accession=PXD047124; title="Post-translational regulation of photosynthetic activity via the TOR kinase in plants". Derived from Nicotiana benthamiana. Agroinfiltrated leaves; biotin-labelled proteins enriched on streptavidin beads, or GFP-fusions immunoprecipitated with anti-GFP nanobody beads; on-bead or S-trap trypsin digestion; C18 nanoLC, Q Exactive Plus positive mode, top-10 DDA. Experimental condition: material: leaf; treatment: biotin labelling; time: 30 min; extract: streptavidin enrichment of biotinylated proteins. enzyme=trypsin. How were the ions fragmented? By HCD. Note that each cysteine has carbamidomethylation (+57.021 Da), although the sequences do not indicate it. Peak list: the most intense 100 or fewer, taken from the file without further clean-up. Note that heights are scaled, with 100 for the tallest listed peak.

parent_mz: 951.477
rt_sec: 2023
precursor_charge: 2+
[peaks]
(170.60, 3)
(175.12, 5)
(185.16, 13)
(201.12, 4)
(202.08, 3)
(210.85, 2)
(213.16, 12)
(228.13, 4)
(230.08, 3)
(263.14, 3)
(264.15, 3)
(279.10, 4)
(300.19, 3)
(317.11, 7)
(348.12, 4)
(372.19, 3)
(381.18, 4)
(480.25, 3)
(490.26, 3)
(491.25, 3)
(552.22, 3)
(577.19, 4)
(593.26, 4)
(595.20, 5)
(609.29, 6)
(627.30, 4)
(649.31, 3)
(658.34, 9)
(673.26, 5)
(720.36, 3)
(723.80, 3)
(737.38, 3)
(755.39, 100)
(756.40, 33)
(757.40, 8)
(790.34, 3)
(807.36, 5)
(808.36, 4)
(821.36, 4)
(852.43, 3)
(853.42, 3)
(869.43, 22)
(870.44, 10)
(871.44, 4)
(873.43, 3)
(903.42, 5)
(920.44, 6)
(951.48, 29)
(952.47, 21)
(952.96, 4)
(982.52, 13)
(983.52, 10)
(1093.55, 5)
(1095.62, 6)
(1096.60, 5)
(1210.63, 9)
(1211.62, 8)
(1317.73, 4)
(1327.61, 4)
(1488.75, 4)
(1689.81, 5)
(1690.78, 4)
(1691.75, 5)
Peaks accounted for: 490.26 y4, 658.34 y6 +PA, 755.39 y7 +P, 869.43 y8 +N, 982.52 y9 +L, 1095.62 y10 +L, 1210.63 y11 +D, 1689.81 y15, 213.16 b2 +VL, 300.19 b3 +S, 807.36 b7, 920.44 b8 +L, 737.38 y7-H2O, 852.43 y8-NH3, 790.34 b7-NH3, 903.42 b8-NH3, 185.16 a2, 951.48 p^2, 201.12 internal LS, 202.08 internal SN, 228.13 internal LN, 230.08 internal ND, 279.10 internal DY, 317.11 internal SND, 480.25 internal PPADV, 609.29 internal PPADVE, 756.40 y7 isotope, 757.40 y7 2nd isotope, 870.44 y8 isotope, 871.44 y8 2nd isotope, 983.52 y9 isotope
Possible identities:
  VLSNDYDLLNPPADVEK (confidence 0.99)
Elemental formula: C84H132N20O30 | Calculated mass: 1900.9418 Da | Intensity explained: 71% | Source protein: 40S ribosomal protein S27 (LOC107784453, A0A1S3Z9D9) | Protein positions: 2-18 | Observed mass: 1900.939 Da | Stretches of unproven order: V1-L2, N4-Y6, P12-A13, D14-K17